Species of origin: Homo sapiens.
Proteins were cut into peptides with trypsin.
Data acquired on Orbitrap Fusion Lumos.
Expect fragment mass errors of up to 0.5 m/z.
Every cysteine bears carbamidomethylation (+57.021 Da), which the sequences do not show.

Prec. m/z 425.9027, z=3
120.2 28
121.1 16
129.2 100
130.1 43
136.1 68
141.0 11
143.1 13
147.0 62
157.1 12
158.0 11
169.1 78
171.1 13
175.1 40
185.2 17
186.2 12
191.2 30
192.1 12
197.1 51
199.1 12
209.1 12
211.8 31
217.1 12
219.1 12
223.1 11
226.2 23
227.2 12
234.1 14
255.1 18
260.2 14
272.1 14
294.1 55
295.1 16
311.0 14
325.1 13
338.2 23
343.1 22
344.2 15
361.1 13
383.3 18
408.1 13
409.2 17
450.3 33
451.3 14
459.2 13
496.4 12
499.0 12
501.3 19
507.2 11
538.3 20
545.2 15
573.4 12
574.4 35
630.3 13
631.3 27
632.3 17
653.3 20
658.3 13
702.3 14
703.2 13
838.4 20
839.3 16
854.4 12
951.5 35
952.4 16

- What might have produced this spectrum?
  KPVLGKDEDFK - very strong, 99%

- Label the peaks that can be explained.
  120.2 imm(F), 129.2 y1-18, 147.0 y1, 209.1 b2-17, 226.2 b2, 294.1 y2, 325.1 b3, 409.2 y3, 538.3 y4, 574.4 y10^2, 653.3 y5, 838.4 y7, 951.5 y8, 952.4 y8 13C